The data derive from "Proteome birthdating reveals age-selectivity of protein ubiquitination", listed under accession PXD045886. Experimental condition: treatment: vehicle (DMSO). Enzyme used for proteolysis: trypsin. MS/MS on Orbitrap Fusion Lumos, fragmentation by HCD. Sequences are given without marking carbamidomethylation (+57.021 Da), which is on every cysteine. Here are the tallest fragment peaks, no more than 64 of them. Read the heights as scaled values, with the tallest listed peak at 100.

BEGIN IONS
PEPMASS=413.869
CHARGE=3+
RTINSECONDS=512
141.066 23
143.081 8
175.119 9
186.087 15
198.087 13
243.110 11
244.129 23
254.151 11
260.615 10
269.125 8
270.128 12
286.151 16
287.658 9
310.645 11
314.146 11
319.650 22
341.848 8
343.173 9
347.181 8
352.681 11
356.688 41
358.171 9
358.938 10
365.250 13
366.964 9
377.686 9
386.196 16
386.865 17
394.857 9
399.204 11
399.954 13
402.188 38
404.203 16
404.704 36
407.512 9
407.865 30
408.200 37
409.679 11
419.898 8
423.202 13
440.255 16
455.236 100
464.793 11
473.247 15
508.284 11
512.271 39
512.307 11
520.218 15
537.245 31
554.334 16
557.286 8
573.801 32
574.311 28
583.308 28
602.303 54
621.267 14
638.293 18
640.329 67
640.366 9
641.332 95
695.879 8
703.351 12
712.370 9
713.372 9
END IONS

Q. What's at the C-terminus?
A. Arginine, i.e. R.

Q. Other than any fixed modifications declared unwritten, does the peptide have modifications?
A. Yes, it is modified: oxidation on M10.

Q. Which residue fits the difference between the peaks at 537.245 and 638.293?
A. Spacing 101.048 -> threonine (T), residue mass 101.048.

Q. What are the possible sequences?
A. RPGSGFTNTM[+15.9949]R
Conf.: 99%

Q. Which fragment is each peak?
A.
y1: 175.12
y4-NH3²⁺: 260.62
y4²⁺: 269.13
y5-H2O²⁺: 310.65
y5²⁺: 319.65
b7-H2O²⁺: 343.17
prec-H2O³⁺: 407.87
prec-H2O³⁺+i: 408.20
y3: 423.20
b5: 455.24
y4-CH4SO: 473.25
y4-NH3: 520.22
y4: 537.25
a6: 574.31
b6: 602.30
y5-NH3: 621.27
y5: 638.29
b7: 703.35